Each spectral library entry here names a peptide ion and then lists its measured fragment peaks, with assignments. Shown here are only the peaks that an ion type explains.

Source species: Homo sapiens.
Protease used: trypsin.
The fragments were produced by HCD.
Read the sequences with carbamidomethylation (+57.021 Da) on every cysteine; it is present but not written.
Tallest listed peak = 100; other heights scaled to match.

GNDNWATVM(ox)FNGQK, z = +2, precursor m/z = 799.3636
130.087 5 y1-NH3
147.114 8 y1
159.093 24 immonium W
172.073 17 b2
230.078 11 ND internal
270.074 8 b3-NH3
273.137 10 NW-CO internal
287.100 14 b3
301.132 9 NW internal
332.195 22 y3
383.134 6 b4-H2O
384.118 13 b4-NH3
401.144 17 b4
416.159 5 DNW internal
429.214 7 y4-NH3
446.240 26 y4
559.230 16 a5
570.198 32 b5-NH3
576.283 6 y5-NH3
587.225 23 b5
593.309 31 y5
641.236 24 b6-NH3
658.263 6 b6
676.348 30 y6-CH4SO
723.317 5 y6-NH3
740.346 53 y6
742.290 6 b7-NH3
775.415 21 y7-CH4SO
790.849 14 prec-NH3^2+
839.414 35 y7
876.464 50 y8-CH4SO
923.436 6 y8-NH3
940.463 85 y8
947.500 71 y9-CH4SO
993.483 10 y9-H2O
994.490 11 y9-H2O isotope
1011.500 100 y9
1133.584 13 y10-CH4SO
1197.580 20 y10
Match confidence: 0.99

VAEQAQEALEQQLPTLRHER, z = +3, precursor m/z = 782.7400
101.071 46 immonium Q
102.055 32 immonium E
110.072 57 immonium H
112.087 11 immonium R-NH3
143.118 69 a2
171.113 70 b2
173.092 15 AE-CO internal
175.119 75 y1
183.077 11 AE-H2O internal
197.129 12 TL-H2O internal
200.103 27 QA internal
201.087 24 AE internal
215.139 13 TL internal
240.097 61 EQ-H2O internal
258.109 33 EQ internal
300.154 24 b3
311.135 35 AEQ-H2O internal
329.146 35 AEQ internal
400.183 17 AEQA internal
428.215 12 b4
441.222 22 y3
454.755 15 y7^2+
630.840 12 y10-NH3^2+
639.363 34 y10^2+
703.881 30 y11^2+
760.426 30 y12^2+
795.938 72 y13^2+
851.453 15 y14-H2O^2+
851.948 18 y14-NH3^2+
860.464 65 y14^2+
891.482 29 y7-NH3
915.478 13 y15-H2O^2+
915.980 52 y15-NH3^2+
924.484 55 y15^2+
960.008 100 y16^2+
1015.525 32 y17-NH3^2+
1024.042 24 y17^2+
1080.042 18 y18-NH3^2+
1088.553 31 y18^2+
1124.069 11 y19^2+
1124.565 19 y19^2+ isotope
Match confidence: 0.90

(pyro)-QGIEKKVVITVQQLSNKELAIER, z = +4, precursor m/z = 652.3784
173.129 6 TV-CO internal
175.120 7 y1
201.124 7 TV internal
215.139 8 IT internal
254.148 9 a3
417.246 11 y3
488.284 34 y4
530.296 12 y9^2+
586.839 15 y10^2+
601.368 13 y5
642.358 13 y11-NH3^2+
647.871 9 prec-H2O^4+
648.125 32 prec-NH3^4+
705.891 9 y12-H2O^2+
706.383 54 y12-NH3^2+
714.896 32 y12^2+
715.397 45 y12^2+ isotope
730.407 29 y6
764.427 31 y13^2+
766.456 10 b7
806.437 11 y14-NH3^2+
814.953 100 y14^2+
865.516 14 b8
871.497 42 y15^2+
978.602 14 b9
Match confidence: 0.99